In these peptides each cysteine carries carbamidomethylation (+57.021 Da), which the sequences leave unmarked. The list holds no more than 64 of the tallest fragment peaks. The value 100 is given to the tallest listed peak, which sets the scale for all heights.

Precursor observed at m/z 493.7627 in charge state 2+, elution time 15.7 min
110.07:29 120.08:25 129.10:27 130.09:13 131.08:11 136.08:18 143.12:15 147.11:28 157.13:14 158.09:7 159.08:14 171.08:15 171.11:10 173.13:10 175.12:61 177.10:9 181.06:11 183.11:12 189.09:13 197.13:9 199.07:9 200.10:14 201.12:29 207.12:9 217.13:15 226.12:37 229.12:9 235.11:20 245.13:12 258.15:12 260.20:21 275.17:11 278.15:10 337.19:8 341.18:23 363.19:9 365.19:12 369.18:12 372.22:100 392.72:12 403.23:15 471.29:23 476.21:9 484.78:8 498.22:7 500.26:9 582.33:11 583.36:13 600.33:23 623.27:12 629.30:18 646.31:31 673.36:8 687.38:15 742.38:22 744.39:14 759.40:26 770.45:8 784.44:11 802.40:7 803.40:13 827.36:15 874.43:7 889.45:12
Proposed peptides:
- ESGLEVPQK, probability 99%
Modified residues: none; Calculated mass: 985.5080 Da; Error: +2.9 ppm; Backbone bonds with an ion: 6 of 8; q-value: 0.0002; Source protein: Collagen alpha-1(VII) chain (COL7A1, A0AAA9TK71); Location: 450-458; Order not fixed by the main ion series: E1-S2, G3-L4
Fragment matches: [(147.11, "y1"), (275.17, "y2"), (372.22, "y3"), (471.29, "y4"), (600.33, "y5"), (770.45, "y7"), (129.10, "y1-H2O"), (130.09, "y1-NH3"), (258.15, "y2-NH3"), (199.07, "b2-H2O"), (369.18, "b4-H2O"), (498.22, "b5-H2O"), (189.09, "a2")]

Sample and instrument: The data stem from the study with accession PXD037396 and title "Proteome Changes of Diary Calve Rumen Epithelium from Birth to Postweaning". The sample material stems from Bos taurus. Digestion was done with trypsin. Measured on Q Exactive HF (HCD).